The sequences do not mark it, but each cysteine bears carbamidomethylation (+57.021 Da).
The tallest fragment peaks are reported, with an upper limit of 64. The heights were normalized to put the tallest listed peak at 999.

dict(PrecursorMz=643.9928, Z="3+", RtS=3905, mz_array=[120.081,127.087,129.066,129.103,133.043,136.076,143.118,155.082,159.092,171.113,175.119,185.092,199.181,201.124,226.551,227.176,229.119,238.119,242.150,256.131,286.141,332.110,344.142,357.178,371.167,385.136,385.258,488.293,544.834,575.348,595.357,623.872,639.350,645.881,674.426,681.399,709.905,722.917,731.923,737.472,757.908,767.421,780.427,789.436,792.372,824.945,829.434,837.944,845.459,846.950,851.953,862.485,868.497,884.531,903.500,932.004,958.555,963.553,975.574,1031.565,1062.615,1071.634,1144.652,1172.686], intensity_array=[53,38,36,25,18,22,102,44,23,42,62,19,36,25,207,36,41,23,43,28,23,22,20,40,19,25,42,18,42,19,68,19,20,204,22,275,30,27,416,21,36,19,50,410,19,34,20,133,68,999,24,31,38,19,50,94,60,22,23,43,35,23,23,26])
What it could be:
* GPTCPSWLYGHVLVTSR: 0.90
Molecular formula: C87H132N24O24S
Calculated mass: 1928.9567 Da
Precursor error: -0.1 ppm
Intensity explained: 10%
Order not shown by the fragments: G1-P2, P5-W7, G10-H11, L13-S16
Peaks accounted for: 127.09 = a2, 133.04 = imm C(cam), 136.08 = imm Y, 155.08 = b2, 159.09 = imm W, 175.12 = y1, 238.12 = b3-H2O, 256.13 = b3, 575.35 = y5, 674.43 = y6, 757.91 = y13^2, 868.50 = y8, 1031.57 = y9, 1144.65 = y10

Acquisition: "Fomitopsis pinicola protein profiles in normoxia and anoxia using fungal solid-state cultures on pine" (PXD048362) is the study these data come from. The sample originates from Fomitopsis pinicola. Peptides were produced with trypsin as the protease. Measurements were performed with Orbitrap Exploris 480 as the instrument.